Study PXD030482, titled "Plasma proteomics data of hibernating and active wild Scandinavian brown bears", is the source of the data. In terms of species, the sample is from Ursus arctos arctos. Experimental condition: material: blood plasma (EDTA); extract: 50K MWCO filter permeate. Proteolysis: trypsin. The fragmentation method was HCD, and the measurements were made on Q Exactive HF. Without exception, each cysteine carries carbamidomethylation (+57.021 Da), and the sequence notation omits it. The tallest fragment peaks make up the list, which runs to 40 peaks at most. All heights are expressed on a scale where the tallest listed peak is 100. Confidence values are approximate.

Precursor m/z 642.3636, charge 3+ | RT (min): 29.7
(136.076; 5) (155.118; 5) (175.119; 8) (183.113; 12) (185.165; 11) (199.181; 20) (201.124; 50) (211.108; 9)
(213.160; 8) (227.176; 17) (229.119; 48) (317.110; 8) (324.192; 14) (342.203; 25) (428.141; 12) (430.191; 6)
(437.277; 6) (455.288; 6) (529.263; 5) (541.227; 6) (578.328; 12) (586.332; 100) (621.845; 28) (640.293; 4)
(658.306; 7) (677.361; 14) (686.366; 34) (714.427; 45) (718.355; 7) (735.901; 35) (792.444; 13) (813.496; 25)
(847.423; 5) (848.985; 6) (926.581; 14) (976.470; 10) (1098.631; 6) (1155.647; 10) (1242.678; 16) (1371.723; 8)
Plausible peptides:
#1 LVQ(+0.98)LLDLAQEKVDVANR (fair)
#2 VELLQDELALSEPRGKK (speculative)
Annotation for the leading candidate:
175.119,y1
185.165,a2
213.160,b2
324.192,b3-H2O
342.203,b3
437.277,b4-H2O
455.288,b4
621.845,y11(2+)
735.901,y13(2+)
792.444,y14(2+)
1242.678,y11